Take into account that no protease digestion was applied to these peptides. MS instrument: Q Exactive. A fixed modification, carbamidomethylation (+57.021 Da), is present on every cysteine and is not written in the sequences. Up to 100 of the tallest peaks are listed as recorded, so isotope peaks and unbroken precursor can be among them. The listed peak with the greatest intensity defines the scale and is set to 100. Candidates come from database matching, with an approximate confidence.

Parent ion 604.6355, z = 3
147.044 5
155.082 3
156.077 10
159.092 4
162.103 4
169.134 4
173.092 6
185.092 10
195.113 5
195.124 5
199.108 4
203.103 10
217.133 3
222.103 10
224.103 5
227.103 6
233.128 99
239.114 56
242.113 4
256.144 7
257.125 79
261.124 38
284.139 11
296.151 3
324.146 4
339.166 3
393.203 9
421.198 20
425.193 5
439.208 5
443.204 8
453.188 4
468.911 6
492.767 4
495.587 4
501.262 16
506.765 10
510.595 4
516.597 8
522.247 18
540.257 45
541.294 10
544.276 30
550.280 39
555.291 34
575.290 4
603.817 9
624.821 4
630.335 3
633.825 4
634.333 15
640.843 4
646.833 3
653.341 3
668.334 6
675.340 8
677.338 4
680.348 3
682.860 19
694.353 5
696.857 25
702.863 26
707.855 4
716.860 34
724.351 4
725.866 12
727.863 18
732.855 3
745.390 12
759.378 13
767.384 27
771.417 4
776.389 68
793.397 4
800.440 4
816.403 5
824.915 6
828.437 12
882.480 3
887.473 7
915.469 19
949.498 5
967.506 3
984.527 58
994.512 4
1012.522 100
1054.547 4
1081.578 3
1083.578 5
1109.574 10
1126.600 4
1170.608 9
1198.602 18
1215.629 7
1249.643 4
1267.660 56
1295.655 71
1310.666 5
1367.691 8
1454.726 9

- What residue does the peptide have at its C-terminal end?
  T = threonine.

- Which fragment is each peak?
  159.092  immonium W
222.103  y(3)^2
224.103  internal PSG-18
233.128  a(2)
239.114  y(2)-18
242.113  internal PSG
257.125  y(2)
261.124  b(2)
339.166  internal PPSG
421.198  internal PWH
425.193  y(3)-18
443.204  y(3)
522.247  y(4)-18
540.257  y(4)
550.280  y(15)^3
575.290  internal PTYRG
646.833  y(11)-18^2
675.340  y(12)-18^2
727.863  y(13)^2
767.384  y(14)-18^2
776.389  y(14)^2
793.397  y(7)
816.403  y(15)-17^2
824.915  y(15)^2
949.498  y(8)
1310.666  y(11)
1367.691  y(12)
1454.726  y(13)

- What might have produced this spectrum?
  YPPSGPTYRGPVPWHT (confidence 99%)